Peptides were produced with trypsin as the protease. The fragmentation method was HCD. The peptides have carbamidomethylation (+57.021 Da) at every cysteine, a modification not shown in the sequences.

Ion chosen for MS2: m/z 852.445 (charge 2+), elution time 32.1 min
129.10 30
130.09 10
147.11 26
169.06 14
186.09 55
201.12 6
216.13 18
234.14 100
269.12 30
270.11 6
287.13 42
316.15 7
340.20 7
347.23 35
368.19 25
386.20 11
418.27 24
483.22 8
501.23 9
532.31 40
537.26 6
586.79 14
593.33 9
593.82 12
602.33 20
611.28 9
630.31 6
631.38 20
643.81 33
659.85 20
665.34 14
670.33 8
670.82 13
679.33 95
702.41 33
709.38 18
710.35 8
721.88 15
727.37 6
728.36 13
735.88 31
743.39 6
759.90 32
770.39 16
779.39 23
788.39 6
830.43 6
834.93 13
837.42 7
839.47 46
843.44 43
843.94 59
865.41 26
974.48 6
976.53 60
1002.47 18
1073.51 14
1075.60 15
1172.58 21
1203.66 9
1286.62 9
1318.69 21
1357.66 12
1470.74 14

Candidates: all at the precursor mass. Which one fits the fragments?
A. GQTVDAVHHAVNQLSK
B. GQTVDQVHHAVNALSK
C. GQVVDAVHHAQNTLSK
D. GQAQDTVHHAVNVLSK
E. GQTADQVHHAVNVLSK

Chosen: B (GQTVDQVHHAVNALSK).

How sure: 99%
Fragment matches: y1 147.11; y2 234.14; y3 347.23; y4 418.27; y5 532.31; y6 631.38; y7 702.41; y8 839.47; y9 976.53; y10 1075.60; y11 1203.66; y11++ 602.33; y12 1318.69; y12++ 659.85; y13++ 709.38; y14++ 759.90; b2 186.09; b3 287.13; b4 386.20; b5 501.23; b7 728.36; b8 865.41; b9 1002.47; b10 1073.51; b10++ 537.26; b11 1172.58; b11++ 586.79; b12 1286.62; b12++ 643.81; b13 1357.66; b13++ 679.33; b14 1470.74; b14++ 735.88; b15++ 779.39; y1-H2O 129.10; y1-NH3 130.09; y2-H2O 216.13; y11-H2O++ 593.33; y11-NH3++ 593.82; b2-NH3 169.06; b3-H2O 269.12; b3-NH3 270.11; b4-H2O 368.19; b5-H2O 483.22; b6-H2O 611.28; b7-H2O 710.35; b13-H2O++ 670.33; b13-NH3++ 670.82; b14-NH3++ 727.37; b15-H2O++ 770.39; a8 837.42; a9 974.48; prec-H2O++ 843.44; prec-NH3++ 843.94; int(TV) 201.12; int(TVD) 316.15